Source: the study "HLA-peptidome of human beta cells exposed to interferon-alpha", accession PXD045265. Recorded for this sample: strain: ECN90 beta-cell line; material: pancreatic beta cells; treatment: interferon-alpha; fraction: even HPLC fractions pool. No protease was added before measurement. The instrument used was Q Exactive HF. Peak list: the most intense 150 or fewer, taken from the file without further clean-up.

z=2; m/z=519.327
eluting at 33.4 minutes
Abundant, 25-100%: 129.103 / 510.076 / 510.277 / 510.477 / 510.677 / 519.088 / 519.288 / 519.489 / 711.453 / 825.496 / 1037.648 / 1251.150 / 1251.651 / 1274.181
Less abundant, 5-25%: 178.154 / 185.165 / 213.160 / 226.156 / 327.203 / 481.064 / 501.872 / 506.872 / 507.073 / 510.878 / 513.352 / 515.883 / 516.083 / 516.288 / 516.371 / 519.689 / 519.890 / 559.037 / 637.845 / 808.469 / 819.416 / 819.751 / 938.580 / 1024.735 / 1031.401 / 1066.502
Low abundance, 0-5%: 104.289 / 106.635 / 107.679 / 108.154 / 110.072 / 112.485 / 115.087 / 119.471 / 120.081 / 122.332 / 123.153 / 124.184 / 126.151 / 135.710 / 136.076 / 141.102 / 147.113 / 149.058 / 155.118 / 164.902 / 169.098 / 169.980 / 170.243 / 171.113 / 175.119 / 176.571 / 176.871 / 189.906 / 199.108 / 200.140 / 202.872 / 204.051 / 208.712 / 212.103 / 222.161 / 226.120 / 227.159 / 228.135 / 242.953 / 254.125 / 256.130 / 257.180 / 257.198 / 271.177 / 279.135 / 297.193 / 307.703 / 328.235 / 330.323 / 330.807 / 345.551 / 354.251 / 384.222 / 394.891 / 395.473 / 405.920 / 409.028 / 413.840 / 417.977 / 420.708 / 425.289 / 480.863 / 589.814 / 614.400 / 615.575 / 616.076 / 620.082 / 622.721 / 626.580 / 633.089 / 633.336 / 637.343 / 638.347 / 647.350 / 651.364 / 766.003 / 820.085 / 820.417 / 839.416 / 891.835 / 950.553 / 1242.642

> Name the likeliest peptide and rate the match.
VLNPTPIKR
Confidence: 99%

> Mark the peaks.
175.119 → y1
185.165 → a2
213.160 → b2
257.180 → y4²⁺
307.703 → y5²⁺
327.203 → b3
513.352 → y4
614.400 → y5
711.453 → y6
808.469 → y7-NH3
825.496 → y7
938.580 → y8
1037.648 → parent